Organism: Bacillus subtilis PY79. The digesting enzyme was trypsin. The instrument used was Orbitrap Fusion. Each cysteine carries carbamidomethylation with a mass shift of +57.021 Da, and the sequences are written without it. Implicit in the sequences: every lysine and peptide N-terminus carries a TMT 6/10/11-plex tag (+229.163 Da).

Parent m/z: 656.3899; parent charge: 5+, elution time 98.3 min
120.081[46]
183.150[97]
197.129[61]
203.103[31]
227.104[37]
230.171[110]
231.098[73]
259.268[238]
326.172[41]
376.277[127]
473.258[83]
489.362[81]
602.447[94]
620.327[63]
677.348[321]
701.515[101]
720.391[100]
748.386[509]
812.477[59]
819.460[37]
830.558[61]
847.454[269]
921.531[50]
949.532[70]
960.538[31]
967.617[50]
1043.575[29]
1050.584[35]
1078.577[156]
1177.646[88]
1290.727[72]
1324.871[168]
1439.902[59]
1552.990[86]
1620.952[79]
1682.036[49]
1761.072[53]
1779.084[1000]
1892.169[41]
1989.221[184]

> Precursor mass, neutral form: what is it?
The value is 3276.913 Da, the product of (m/z − 1.00728) and 5.

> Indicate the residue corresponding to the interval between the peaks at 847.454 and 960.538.
The residue matching the gap of 113.084 is leucine or isoleucine (L/I), residue mass 113.084.

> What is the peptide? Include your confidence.
DGAFGAVLTEVPIPEIDKHEVLIK (high)

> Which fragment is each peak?
y1 (376.277) | y2 (489.362) | y3 (602.447) | y4 (701.515) | y5 (830.558) | y6 (967.617) | y7 (1324.871) | y8 (1439.902) | y9 (1552.990) | y10 (1682.036) | y11 (1779.084) | y12 (1892.169) | y13 (1989.221) | b3 (473.258) | b4 (620.327) | b5 (677.348) | b6 (748.386) | b7 (847.454) | b8 (960.538) | y11-H2O (1761.072) | b9-H2O (1043.575) | a6 (720.391) | a7 (819.460) | VP internal (197.129) | TE-CO internal (203.103) | PE internal (227.104) | TE internal (231.098) | EVP internal (326.172) | PEIDK internal (812.477) | PEIDKH internal (949.532) | F immonium (120.081) | cleaved tag (230.171)